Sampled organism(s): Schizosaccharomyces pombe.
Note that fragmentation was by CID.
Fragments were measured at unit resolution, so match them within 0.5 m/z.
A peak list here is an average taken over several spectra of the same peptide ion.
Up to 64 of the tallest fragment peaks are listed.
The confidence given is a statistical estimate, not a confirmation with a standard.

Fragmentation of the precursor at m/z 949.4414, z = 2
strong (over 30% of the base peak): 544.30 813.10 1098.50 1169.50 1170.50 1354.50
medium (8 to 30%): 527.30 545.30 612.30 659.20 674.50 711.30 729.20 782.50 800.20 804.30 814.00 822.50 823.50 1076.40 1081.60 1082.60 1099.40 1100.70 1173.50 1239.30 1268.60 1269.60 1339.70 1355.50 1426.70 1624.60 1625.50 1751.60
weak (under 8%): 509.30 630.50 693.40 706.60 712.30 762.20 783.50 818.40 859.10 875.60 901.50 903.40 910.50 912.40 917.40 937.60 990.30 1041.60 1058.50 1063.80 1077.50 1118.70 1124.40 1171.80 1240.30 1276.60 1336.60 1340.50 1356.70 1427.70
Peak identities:
y(4) 544.30
y(5) 659.20
y(6) 822.50
y(8) 1098.50
y(9) 1169.50
y(10) 1268.60
y(11) 1339.70
y(12) 1426.70
y(14) 1624.60
y(14) 2+ 813.10
b(6) 630.50
b(7) 729.20
b(8) 800.20
b(10) 1076.40
b(11) 1239.30
b(12) 1354.50
b(15) 1751.60
y(4)-NH3 527.30
b(6)-H2O 612.30
b(7)-H2O 711.30
b(8)-H2O 782.50
b(10)-H2O 1058.50
b(12)-H2O 1336.60
y(4) iso1 545.30
b(7)-H2O iso1 712.30
b(8)-H2O iso1 783.50
y(6) iso1 823.50
b(10) iso1 1077.50
y(8) iso1 1099.40
y(9) iso1 1170.50
b(11) iso1 1240.30
y(10) iso1 1269.60
y(11) iso1 1340.50
b(12) iso1 1355.50
y(12) iso1 1427.70
y(14) iso1 1625.50
Best candidate: WSPTSAVAFEYDPWNK
Assignment confidence: 99%
Close rivals: none found
PTMs: none
Theoretical neutral mass: 1896.8683 Da
Explained intensity: 78%
Protein's organism: Schizosaccharomyces pombe